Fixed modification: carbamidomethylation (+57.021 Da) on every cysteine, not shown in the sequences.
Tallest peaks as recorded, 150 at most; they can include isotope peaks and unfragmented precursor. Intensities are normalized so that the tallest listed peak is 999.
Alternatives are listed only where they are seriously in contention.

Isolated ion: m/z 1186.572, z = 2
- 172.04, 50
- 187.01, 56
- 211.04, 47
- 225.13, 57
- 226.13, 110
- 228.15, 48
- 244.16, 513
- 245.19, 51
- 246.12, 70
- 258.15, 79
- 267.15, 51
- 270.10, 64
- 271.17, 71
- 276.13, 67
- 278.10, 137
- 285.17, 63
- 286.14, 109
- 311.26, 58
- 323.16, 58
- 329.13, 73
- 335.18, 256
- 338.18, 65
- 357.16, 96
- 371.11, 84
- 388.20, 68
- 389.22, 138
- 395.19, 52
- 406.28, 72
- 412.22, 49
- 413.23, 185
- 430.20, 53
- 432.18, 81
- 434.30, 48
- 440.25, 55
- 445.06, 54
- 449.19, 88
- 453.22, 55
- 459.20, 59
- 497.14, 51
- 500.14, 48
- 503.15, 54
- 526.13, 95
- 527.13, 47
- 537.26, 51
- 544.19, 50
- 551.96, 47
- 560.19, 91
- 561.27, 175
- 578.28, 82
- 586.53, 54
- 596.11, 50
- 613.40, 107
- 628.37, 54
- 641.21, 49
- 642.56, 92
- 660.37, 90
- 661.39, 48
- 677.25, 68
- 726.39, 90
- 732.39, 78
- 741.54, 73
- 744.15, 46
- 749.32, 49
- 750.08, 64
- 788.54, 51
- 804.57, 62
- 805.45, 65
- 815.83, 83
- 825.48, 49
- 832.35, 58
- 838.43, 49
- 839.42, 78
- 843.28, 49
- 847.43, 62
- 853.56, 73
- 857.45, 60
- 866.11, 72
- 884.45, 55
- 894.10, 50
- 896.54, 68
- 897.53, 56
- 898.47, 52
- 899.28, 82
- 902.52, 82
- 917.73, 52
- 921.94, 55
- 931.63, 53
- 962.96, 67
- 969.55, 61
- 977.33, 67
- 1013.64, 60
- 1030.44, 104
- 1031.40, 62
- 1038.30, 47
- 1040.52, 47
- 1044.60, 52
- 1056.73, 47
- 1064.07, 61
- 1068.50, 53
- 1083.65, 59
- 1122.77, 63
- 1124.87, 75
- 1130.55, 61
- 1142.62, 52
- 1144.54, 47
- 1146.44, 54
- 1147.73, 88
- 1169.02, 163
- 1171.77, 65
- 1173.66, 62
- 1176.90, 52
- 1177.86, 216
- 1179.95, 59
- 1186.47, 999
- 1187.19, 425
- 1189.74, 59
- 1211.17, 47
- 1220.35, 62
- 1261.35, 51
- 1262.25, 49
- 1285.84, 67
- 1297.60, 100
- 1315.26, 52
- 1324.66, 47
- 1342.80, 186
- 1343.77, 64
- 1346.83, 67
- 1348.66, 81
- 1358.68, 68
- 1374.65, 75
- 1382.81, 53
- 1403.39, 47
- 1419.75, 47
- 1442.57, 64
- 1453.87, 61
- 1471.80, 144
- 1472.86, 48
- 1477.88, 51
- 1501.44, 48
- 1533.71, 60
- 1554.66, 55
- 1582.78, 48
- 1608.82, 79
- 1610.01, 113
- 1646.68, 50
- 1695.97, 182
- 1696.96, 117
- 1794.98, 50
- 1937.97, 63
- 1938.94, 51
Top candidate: NGNYEVSHEGNFQGLLSLHEK
ID confidence: high, 99%
Modified residues: none
Theoretical neutral mass: 2371.1193 Da
Intensity explained: 25%
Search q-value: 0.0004
Taxon: Trypanosoma brucei
Ion assignments:
1177.86	parent-H2O++
1342.80	y12
413.23	y3
1695.97	y15
561.27	b5-NH3
1471.80	y13
1696.96	y15 M+1
286.14	b3
613.40	y5
1030.44	b9
560.19	b5-H2O
660.37	b6-NH3
726.39	y6
449.19	b4
578.28	b5
1348.66	b12
432.18	b4-NH3
1608.82	y14
896.54	y8
677.25	b6
1285.84	y11
276.13	y2
1171.77	y10
1343.77	y12 M+1
1031.40	b9 M+1
1533.71	b14
884.45	b8-NH3
586.53	y10++
395.19	y3-H2O
1646.68	b15
172.04	b2
1794.98	y16
1472.86	y13 M+1
661.39	b6-NH3 M+1

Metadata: In terms of species, the sample is from Trypanosoma brucei. Recorded for this sample: strain: procyclic form 29-13; material: mitochondrial extract; extract: streptavidin pulldown of biotinylated proteins; genotype: parental (no TurboID). The digesting enzyme was trypsin. Fragmentation by HCD; spectra measured on Orbitrap Fusion Lumos. Low-resolution MS/MS; allow 0.5 m/z on fragment masses.